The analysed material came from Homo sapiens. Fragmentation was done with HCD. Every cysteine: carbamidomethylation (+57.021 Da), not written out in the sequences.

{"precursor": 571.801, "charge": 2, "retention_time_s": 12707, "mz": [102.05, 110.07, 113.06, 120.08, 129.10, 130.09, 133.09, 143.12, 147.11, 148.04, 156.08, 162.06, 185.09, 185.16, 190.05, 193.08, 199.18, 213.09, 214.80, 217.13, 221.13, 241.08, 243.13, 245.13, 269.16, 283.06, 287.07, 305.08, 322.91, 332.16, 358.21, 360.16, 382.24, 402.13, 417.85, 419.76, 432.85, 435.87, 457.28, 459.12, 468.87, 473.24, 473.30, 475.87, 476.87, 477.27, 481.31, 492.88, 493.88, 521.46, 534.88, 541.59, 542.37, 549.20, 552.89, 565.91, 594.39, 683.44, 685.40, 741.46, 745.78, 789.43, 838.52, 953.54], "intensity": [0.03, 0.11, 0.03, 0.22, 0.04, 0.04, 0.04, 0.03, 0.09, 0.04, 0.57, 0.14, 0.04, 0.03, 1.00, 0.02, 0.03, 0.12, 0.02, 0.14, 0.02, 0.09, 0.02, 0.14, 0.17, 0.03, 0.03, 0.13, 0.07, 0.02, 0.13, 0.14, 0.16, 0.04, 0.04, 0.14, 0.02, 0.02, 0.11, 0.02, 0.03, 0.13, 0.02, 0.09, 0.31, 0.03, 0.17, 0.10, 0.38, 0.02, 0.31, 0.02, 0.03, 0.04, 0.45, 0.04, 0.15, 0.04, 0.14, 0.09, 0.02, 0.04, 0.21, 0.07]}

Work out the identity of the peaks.
190.05: b1+; 156.08: y1+; 120.08: imm. F; 838.52: y7+; 269.16: y2+; 481.31: y4+; 382.24: y3+; 594.39: y5+; 360.16: internal-DPF; 419.76: y7++; 162.06: a1+; 217.13: internal-PF-CO; 245.13: internal-PF; 473.24: internal-DPFL; 305.08: b2+; 358.21: internal-PFL; 213.09: internal-DP; 110.07: imm. H; 457.28: internal-PFLV; 241.08: b2-CH4SO+; 741.46: y6+; 953.54: y8+; 185.09: internal-DP-CO; 402.13: b3+; 549.20: b4+; 287.07: b2-H2O+; 477.27: y8++

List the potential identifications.
1) (+42.01)-M(+15.99)DPFLVLLH | 0.99